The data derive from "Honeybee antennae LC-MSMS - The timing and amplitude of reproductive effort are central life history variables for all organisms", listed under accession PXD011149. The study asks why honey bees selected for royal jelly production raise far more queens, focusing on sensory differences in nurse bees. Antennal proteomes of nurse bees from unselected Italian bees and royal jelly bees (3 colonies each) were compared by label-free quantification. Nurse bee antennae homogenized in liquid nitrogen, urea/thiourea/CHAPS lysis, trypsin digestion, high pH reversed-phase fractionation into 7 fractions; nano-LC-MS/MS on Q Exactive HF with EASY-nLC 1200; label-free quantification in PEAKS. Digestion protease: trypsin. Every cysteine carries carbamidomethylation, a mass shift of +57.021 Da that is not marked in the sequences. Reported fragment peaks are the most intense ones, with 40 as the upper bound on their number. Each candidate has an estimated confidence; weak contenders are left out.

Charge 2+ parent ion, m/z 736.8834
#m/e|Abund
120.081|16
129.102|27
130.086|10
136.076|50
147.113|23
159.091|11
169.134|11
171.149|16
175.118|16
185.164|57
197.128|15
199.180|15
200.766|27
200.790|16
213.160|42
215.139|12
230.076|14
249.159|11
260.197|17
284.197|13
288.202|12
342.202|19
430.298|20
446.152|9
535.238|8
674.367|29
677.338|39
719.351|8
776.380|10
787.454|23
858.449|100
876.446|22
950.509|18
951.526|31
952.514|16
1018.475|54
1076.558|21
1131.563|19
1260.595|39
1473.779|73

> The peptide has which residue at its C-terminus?
Arginine, R.

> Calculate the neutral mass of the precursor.
Multiplying (m/z − 1.00728) by 2 gives a neutral mass of 1471.752 Da.

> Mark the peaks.
  175.118 y1 +R
  288.202 y2 +L
  858.449 y7
  1018.475 y8 +C
  1131.563 y9 +I
  1260.595 y10 +E
  213.160 b2 +VI
  342.202 b3 +E
  185.164 a2
  159.091 immonium W

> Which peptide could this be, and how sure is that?
VIEICPWSAELR
P(correct): 0.99
Probable second peptide in the scan: ILGLTVVGIAGSDEK (2+, m/z 736.42): y1 147.113, b3 284.197, y5 535.238, y7 719.351, y8 776.380